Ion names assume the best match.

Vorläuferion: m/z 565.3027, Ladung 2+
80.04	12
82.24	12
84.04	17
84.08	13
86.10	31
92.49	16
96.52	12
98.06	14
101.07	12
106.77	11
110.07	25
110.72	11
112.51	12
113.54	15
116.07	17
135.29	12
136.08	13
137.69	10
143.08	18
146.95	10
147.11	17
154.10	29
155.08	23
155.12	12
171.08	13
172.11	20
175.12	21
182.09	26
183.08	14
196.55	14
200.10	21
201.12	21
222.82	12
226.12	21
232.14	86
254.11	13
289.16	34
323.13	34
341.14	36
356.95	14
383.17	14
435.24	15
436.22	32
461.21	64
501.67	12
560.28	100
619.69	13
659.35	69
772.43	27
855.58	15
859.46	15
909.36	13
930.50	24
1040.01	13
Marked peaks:
84.04 → imm(Q-NH3)
86.10 → imm(L/I)
101.07 → a1
143.08 → AA internal
172.11 → a2
175.12 → y1
182.09 → b2-H2O
183.08 → b2-NH3
200.10 → b2
201.12 → SL internal
232.14 → y2
254.11 → b3-NH3
341.14 → b4-NH3
461.21 → y5
560.28 → y6
659.35 → y7
772.43 → y8
859.46 → y9
930.50 → y10
Peptide call: QAASLVVGGDGR
Confidence in the match: confident, 99%
Runners-up: none found
Modifications: none
Chemical formula: C46H80N16O17
Theoretical neutral mass: 1128.5887 Da
Precursor error: +1.9 ppm
Cleavages seen: 8 of 11
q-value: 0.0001
Order not fixed by the main ion series: Q1-A2, G8-D10

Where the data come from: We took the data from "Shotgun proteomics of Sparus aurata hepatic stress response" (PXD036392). Source organism: Sparus aurata. Sample conditions: material: liver; trial: overcrowding; time: 54 days. The sample was digested using trypsin. Spectra were acquired on Q Exactive.